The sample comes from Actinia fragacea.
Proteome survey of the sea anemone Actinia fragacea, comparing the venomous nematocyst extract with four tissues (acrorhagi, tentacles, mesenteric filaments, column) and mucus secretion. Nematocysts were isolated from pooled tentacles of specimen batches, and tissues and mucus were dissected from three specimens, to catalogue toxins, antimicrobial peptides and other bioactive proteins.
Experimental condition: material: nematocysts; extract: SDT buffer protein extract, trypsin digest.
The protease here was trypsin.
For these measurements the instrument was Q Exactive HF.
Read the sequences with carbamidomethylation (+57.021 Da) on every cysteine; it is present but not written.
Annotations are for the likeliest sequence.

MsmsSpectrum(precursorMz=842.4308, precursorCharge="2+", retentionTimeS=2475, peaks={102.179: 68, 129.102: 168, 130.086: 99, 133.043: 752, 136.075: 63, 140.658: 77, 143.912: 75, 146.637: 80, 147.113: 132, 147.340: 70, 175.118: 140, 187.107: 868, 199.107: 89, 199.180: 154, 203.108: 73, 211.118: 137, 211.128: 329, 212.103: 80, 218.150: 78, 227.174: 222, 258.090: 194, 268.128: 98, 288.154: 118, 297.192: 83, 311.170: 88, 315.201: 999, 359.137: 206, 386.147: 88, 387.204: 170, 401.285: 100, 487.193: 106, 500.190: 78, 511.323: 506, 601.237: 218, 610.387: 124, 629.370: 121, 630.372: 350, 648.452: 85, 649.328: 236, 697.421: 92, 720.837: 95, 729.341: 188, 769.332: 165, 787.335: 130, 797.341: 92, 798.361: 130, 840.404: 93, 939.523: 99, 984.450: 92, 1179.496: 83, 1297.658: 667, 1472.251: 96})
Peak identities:
* 147.113 = y1
* 218.150 = y2
* 315.201 = y3
* 511.323 = y5
* 610.387 = y6
* 697.421 = y7
* 939.523 = y9
* 1297.658 = y12
* 649.328 = y12++
* 729.341 = y13++
* 227.174 = b2
* 387.204 = b3
* 129.102 = y1-H2O
* 130.086 = y1-NH3
* 297.192 = y3-H2O
* 720.837 = y13-NH3++
* 199.180 = a2
* 359.137 = int(CPT)
* 601.237 = int(PTCNQ)
* 133.043 = immonium C(cam)
Suggested sequence: LLCPTCNQSVPVPAK
Estimated confidence: 0.99
Lower-ranked matches: n/a
Modified residues: only the fixed ones
Calculated mass: 1682.8484 Da
Precursor mass error: -0.8 ppm
Cleavages seen: 9 of 14
Source protein: E3 ubiquitin-protein ligase TRIM71-like (LOC116299426, A0A6P8I9T6)
Measured neutral mass: 1682.847 Da